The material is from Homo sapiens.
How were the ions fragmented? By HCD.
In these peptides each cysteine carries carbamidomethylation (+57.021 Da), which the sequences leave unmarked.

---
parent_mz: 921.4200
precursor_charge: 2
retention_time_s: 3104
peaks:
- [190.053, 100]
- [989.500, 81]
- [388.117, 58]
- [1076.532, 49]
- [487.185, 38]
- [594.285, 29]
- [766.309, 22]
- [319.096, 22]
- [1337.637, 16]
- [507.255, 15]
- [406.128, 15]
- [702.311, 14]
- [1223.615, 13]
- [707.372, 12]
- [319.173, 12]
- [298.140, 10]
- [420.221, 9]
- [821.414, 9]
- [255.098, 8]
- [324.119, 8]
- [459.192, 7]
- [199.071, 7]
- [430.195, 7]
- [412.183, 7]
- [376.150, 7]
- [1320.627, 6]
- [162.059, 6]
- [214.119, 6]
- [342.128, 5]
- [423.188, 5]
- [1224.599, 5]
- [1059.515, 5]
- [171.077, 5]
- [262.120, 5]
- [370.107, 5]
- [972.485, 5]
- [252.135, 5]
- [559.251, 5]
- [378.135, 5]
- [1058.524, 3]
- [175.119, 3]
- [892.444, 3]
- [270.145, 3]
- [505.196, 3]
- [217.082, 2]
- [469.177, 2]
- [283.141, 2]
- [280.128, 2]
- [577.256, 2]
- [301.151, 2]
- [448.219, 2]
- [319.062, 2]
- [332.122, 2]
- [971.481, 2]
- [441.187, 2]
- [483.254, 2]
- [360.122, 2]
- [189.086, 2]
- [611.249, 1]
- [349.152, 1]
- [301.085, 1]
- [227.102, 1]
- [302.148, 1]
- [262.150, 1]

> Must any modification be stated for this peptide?
Yes, it is modified: acetylation on the N-terminus and oxidation on M1.

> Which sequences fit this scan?
(+42.01)-M(+15.99)ESVNFSPANLSSTGSR - 0.99

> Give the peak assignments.
ion	m/z
y1	175.119
y2	262.150
y3	319.173
y4	420.221
y5	507.255
y6	594.285
y7	707.372
y8	821.414
y9	892.444
y10	989.500
y11	1076.532
y13	1337.637
b1	190.053
b2	319.096
b3	406.128
b4	505.196
b6	766.309
y3-NH3	302.148
y6-NH3	577.256
y10-H2O	971.481
y10-NH3	972.485
y11-H2O	1058.524
y11-NH3	1059.515
y13-NH3	1320.627
b2-CH4SO	255.098
b2-H2O	301.085
b3-CH4SO	342.128
b3-H2O	388.117
b4-H2O	487.185
b6-CH4SO	702.311
a1	162.059
a3	378.135
internal ST-H2O	171.077
internal ST	189.086
internal ES-H2O	199.071
internal VN	214.119
internal ES	217.082
internal NF	262.120
internal PAN	283.141
internal SVN	301.151
internal NFS	349.152
internal ESVN	430.195
internal SVNF	448.219
internal PANLS	483.254

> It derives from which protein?
HAUS augmin-like complex subunit 1 (HAUS1, Q96CS2), residues 77 to 93.

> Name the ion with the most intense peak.
m/z 190.053 = b1; the first residue (M), charge 1+.

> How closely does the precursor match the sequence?
Expected m/z 921.4203; deviation -0.4 ppm.

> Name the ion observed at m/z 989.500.
m/z 989.500 is labelled y10, which refers to the last 10 residues (PANLSSTGSR), charge 1+.